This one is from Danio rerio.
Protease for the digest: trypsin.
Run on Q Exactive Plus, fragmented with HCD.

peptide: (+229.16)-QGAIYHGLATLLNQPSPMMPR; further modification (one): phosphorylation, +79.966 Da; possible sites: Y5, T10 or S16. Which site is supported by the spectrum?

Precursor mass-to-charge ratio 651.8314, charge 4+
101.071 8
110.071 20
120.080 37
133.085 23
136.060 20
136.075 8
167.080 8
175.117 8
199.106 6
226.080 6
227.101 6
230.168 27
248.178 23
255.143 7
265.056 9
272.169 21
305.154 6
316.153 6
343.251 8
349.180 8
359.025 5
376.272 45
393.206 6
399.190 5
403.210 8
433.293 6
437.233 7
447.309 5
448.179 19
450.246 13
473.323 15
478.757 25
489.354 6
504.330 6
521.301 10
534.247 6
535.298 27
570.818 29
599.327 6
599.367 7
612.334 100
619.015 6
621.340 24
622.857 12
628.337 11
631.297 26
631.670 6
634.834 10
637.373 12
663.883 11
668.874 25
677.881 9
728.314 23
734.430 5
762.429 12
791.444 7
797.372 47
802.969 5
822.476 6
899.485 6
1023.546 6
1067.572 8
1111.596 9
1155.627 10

S16 accounts for y7 2+ at 448.179, b10 2+ at 621.340 and b11 2+ at 677.881, which T10 cannot do. Ion evidence (b7 2+ at 478.757, b8 2+ at 535.298 and b9 2+ at 570.818) fits S16, not Y5. Site assignment: S16 ((+229.16)-QGAIYHGLATLLNQPS(+79.97)PMMPR).

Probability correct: 99%
Explained peaks:
612.334	b10-H2O 2+
797.372	y7-H3PO4
570.818	b9 2+
230.168	cleaved tag
535.298	b8 2+
631.297	y5
478.757	b7 2+
668.874	b11-H2O 2+
621.340	b10 2+
272.169	y2
110.071	imm. H
448.179	y7 2+
450.246	b6 2+
762.429	b5
265.056	internal-PS(+79.97)
677.881	b11 2+
136.075	imm. Y
101.071	imm. Q
403.210	y3
175.117	y1
599.367	b4
255.143	y2-NH3
791.444	b13 2+
534.247	y4
316.153	y5 2+
899.485	b6
399.190	y7-H3PO4 2+
734.430	b12 2+